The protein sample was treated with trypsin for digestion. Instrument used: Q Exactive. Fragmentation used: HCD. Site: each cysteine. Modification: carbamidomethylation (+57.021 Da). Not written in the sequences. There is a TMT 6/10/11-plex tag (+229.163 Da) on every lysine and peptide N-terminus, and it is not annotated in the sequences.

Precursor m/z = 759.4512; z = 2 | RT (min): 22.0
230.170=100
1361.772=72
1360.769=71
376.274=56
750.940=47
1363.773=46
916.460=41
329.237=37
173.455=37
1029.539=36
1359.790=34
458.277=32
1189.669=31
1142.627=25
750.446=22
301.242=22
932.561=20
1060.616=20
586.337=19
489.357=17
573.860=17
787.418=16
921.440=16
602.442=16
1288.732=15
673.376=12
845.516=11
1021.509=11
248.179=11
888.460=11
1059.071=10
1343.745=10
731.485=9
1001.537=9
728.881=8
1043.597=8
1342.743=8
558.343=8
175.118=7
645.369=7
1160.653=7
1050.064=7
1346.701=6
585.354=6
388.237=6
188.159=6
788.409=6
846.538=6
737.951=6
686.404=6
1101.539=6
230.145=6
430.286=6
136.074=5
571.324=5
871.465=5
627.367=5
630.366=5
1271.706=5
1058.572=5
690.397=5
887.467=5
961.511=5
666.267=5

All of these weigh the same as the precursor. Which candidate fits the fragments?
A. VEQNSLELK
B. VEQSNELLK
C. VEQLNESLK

Chosen: B (VEQSNELLK).

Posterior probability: 99%
Peak annotations: {"whole tag": 230.17, "a1": 301.24, "b1": 329.24, "y1": 376.27, "a2": 430.29, "b2": 458.28, "y2": 489.36, "a3": 558.34, "b3": 586.34, "y3": 602.44, "b4": 673.38, "y4": 731.49, "precursor-18^2": 750.45, "precursor-17^2": 750.94, "b5": 787.42, "y5": 845.52, "a6": 888.46, "b6": 916.46, "y6": 932.56, "a7": 1001.54, "b7": 1029.54, "y7-17": 1043.60, "y7": 1060.62, "b8": 1142.63, "y8": 1189.67}